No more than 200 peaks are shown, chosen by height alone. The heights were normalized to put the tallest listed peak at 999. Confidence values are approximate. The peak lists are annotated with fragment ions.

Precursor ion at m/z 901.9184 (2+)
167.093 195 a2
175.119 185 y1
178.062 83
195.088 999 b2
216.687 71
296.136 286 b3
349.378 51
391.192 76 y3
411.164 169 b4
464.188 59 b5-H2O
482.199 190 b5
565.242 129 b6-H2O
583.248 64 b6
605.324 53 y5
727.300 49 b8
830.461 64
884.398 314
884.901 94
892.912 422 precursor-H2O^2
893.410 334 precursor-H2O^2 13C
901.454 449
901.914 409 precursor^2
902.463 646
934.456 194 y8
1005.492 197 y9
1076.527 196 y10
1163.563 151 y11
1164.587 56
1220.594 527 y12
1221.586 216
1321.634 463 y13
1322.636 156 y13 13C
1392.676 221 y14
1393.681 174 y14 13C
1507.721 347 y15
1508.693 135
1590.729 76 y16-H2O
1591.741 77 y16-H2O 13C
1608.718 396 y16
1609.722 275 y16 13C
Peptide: GHTDATGSAASNQTLSER (0.99)
PTMs: none
Molecular formula: C70H115N25O31
Error: +1.8 ppm
Backbone bonds with an ion: 12 of 17
Source protein: OmpA-like domain-containing protein (FRAAL4134, Q0RI95)
Location: 176-193
Protein's organism: Frankia alni
Precursor neutral mass: 1801.822 Da
Residues the ladder does not order: G1-H2, S11-Q13, T14-L15, S16-E17

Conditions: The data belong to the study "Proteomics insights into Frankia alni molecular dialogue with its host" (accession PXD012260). This sample is of Frankia alni ACN14a origin. Sample conditions: strain: ACN14a. Digest: trypsin. Run on Q Exactive.